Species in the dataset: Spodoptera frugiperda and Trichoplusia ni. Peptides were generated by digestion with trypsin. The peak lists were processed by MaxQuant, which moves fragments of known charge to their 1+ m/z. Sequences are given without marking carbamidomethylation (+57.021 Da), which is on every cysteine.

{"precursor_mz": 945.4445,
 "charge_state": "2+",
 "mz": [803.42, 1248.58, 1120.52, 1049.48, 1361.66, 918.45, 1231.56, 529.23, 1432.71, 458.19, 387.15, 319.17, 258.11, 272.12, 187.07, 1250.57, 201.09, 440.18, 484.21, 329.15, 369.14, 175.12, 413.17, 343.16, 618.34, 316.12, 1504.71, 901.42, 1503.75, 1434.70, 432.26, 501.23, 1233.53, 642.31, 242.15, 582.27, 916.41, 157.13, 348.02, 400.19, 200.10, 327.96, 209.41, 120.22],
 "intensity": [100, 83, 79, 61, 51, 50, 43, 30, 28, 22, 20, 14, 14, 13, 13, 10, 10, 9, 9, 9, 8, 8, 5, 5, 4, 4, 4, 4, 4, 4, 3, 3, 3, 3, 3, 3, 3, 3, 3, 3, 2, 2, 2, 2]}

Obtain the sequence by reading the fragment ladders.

The precursor has m/z 945.4445 and charge 2+, which gives a neutral mass of 1888.874 Da.

y series, C-terminal end first, starting from the mass of water plus a proton (19.018):
y1 175.12: +156.10 = R
y3 319.17: +144.05 = a gap consistent with G + S
y4 432.26: +113.09 = L/I
y5 618.34: +186.08 = W
y7 803.42: +185.08 = a gap consistent with A + N, or G + Q
y8 918.45: +115.03 = tentatively D
y9 1049.48: +131.03 = M
y10 1120.52: +71.04 = A
y11 1248.58: +128.06 = Q
y12 1361.66: +113.08 = L/I
y13 1432.71: +71.05 = A
y14 1503.75: +71.04 = A
Subtracting the last y ion from MH+: 386.13 = a gap (residues unknown)

b series read N-terminus first; origin at a proton (1.007):
b ion 187.07: +186.06 = a gap consistent with W, or A + D, or E + G
b ion 258.11: +71.04 = A
b ion 387.15: +129.04 = E
b ion 458.19: +71.04 = A
b ion 529.23: +71.04 = A
b ion 642.31: +113.08 = L/I

That gives <186.06>AEAALQAM<115.03><185.08>WL<144.05>R; these steps do not settle the rest. Leu and Ile weigh the same, so both are written L.

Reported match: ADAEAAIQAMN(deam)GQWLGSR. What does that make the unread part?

AD accounts for the 186.06 gap (calc. 186.064).
N(deam) accounts for the 115.03 gap (calc. 115.027).
GQ accounts for the 185.08 gap (calc. 185.080).
GS accounts for the 144.05 gap (calc. 144.053).
The peptide's calculated mass is 1888.874 Da.

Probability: 0.99
What each peak is:
803.42 y7+
1248.58 y11+
1120.52 y10+
1049.48 y9+
1361.66 y12+
918.45 y8+
1231.56 y11-NH3+
529.23 b6+
1432.71 y13+
458.19 b5+
387.15 b4+
319.17 y3+
258.11 b3+
272.12 int AEA
187.07 b2+
201.09 int AE
440.18 b5-H2O+
369.14 b4-H2O+
175.12 y1+
343.16 int AEAA
618.34 y5+
316.12 int DAE
901.42 y8-NH3+
1503.75 y14+
432.26 y4+
501.23 a6+
642.31 b7+
242.15 int IQ
200.10 int QA